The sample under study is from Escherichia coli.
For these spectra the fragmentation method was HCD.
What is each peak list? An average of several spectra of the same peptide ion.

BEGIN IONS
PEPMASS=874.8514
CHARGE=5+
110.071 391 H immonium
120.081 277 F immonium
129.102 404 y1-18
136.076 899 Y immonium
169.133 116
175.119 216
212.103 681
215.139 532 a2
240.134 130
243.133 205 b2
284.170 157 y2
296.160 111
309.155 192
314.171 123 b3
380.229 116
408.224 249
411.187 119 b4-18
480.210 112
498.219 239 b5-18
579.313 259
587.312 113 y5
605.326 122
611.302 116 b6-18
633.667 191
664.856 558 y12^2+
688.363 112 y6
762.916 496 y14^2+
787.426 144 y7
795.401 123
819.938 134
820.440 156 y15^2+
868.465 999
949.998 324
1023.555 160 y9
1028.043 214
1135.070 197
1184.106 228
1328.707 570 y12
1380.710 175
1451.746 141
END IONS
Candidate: EIADSIGAYLFVDMAHVAGLVAAGVYPN(deam)PVPHAHVVTTTTHK
P(correct): 0.90
Alternatives: nothing close
Mods: deamidation on N28
Molecular formula: C199H305N51O58S
Matched intensity: 53%
Backbone bonds with an ion: 10 of 41